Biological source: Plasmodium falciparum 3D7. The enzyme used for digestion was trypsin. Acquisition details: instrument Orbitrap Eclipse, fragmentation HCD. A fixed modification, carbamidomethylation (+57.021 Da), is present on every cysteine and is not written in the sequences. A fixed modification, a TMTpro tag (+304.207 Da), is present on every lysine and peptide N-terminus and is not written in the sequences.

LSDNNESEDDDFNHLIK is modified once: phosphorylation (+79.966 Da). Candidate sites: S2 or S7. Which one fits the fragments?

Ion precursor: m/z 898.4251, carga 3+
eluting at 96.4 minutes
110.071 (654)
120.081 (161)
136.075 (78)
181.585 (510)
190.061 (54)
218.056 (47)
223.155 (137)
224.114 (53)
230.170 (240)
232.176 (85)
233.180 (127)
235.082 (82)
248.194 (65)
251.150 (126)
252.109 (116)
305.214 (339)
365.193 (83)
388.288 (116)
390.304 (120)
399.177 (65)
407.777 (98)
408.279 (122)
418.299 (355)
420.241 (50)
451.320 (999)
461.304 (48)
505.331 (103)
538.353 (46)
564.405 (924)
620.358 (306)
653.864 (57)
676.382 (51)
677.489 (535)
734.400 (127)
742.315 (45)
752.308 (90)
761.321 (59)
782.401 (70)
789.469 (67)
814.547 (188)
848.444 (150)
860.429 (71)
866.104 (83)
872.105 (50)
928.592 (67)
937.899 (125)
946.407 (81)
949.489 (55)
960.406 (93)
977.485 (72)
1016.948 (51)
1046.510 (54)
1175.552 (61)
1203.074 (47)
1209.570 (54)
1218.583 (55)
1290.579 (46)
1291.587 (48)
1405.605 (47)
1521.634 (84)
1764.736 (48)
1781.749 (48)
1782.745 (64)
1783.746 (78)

Localized to S7: LSDNNES[+79.9663]EDDDFNHLIK. A modification at S7 accounts for b3 at 620.358, b4 at 734.400 and b5 at 848.444, whereas one at S2 does not.

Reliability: very high, 99%
Fragment ions: 110.071: imm H, 120.081: imm F, 223.155: internal HL-CO, 224.114: internal NH-CO, 251.150: internal HL, 252.109: internal NH, 305.214: tag ion, 365.193: internal NHL, 390.304: a1, 399.177: internal FNH, 407.777: y4^2+, 418.299: b1, 451.320: y1, 505.331: b2, 564.405: y2, 620.358: b3, 677.489: y3, 734.400: b4, 814.547: y4, 848.444: b5, 928.592: y5, 949.489: a6, 977.485: b6, 1046.510: b7-H3PO4, 1175.552: b8-H3PO4, 1290.579: b9-H3PO4, 1291.587: b9-H3PO4 iso1, 1405.605: b10-H3PO4, 1781.749: b13-H3PO4, 1782.745: b13-H3PO4 iso1, 1783.746: b13-H3PO4 iso2